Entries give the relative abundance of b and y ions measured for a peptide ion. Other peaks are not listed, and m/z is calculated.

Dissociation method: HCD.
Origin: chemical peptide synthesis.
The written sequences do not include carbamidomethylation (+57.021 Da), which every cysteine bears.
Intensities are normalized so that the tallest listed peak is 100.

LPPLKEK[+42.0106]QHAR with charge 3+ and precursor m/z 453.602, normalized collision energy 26
211.144 8 b2
246.156 1 y2
383.215 2 y3
469.762 9 y7^2
511.274 1 y4
526.304 6 y8^2
574.830 100 y9^2
623.357 18 y10^2
681.379 2 y5
810.422 4 y6
938.517 3 y7

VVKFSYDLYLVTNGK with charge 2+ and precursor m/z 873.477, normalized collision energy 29
147.113 26 y1
199.144 12 b2
204.134 19 y2
318.177 20 y3
419.225 64 y4
474.307 37 b4
518.293 35 y5
631.377 28 y6
774.409 100 y13^2
794.441 28 y7
907.525 15 y8
952.514 11 b8
1022.552 30 y9
1185.615 31 y10
1272.647 75 y11
1419.715 67 y12
1547.810 20 y13
1646.879 10 y14

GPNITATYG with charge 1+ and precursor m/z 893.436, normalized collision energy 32
155.081 11 b2
269.124 100 b3
340.150 11 y3
382.208 43 b4
483.256 48 b5
554.293 34 b6
655.341 24 b7

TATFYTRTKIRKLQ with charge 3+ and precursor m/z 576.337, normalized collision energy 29
147.076 3 y1
173.092 21 b2
274.140 4 b3
572.370 5 y9^2
653.901 20 y10^2
657.441 2 y5
727.436 31 y11^2
734.425 1 b12^2
777.959 100 y12^2
790.967 2 b13^2
813.478 17 y13^2

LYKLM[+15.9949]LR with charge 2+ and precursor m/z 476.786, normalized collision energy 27
175.119 4 y1
277.155 15 b2
288.203 4 y2
338.712 76 y5^2
405.250 3 b3
420.244 66 y6^2
435.238 15 y3
518.334 5 b4
548.323 68 y4
665.369 2 b5
676.417 100 y5
778.453 2 b6
839.481 23 y6

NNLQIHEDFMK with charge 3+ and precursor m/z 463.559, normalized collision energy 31
147.113 57 y1
229.093 21 b2
278.153 18 y2
342.177 7 b3
403.679 82 y6^2
425.222 29 y3
460.221 100 y7^2
524.250 21 y8^2
540.249 21 y4
580.792 26 y9^2
637.814 12 y10^2
669.291 57 y5
806.350 60 y6
919.434 32 y7
1047.493 7 y8

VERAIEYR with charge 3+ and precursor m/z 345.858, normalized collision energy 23
175.119 2 y1
228.632 2 b4^2
338.182 14 y2
404.227 15 y6^2
456.257 5 b4
467.225 16 y3
468.749 100 y7^2
569.341 3 b5
580.309 2 y4
651.346 2 y5

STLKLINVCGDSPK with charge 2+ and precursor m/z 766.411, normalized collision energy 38
147.113 23 y1
189.087 43 b2
244.166 96 y2
302.171 9 b3
331.198 80 y3
430.266 15 b4
446.225 14 y4
503.246 43 y5
543.350 66 b5
615.829 19 y11^2
656.434 13 b6
663.277 83 y6
672.371 2 y12^2
762.345 36 y7
770.477 4 b7
869.545 5 b8
876.388 82 y8
989.472 100 y9
1102.556 85 y10
1201.625 2 b11
1230.651 24 y11
1288.657 1 b12
1343.735 4 y12

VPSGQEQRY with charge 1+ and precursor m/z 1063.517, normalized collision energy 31
197.128 12 b2
338.182 19 y2
466.241 100 y3
469.241 21 b5
598.283 32 b6
726.342 11 b7
780.363 11 y6
867.396 30 y7
882.443 59 b8

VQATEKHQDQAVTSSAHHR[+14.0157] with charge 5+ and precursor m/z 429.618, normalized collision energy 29
189.135 26 y1
228.134 29 b2
232.130 22 y3^2
267.648 10 y4^2
270.472 2 y7^3
299.171 7 b3
311.164 22 y5^2
326.194 37 y2
346.505 1 b9^3
354.680 42 y6^2
405.204 100 y7^2
454.738 23 y8^2
463.252 31 y3
490.257 11 y9^2
496.575 3 y13^3
519.254 10 b9^2
529.262 4 b5
534.290 16 y4
539.273 3 y14^3
554.286 1 y10^2
582.287 3 y15^3
583.283 8 b10^2
611.800 1 y11^2
615.970 3 y16^3
618.802 9 b11^2
621.322 30 y5
708.354 27 y6
744.359 2 y13^2
809.401 21 y7
908.470 2 y8

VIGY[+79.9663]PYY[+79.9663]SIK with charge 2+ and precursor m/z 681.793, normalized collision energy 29
147.113 16 y1
213.160 20 b2
260.197 13 y2
270.181 11 b3
347.229 3 y3
425.691 21 y6^2
513.211 17 b4
575.717 17 y8^2
590.259 9 y4
632.259 22 y9^2
850.375 94 y6
1093.404 9 y7
1150.426 100 y8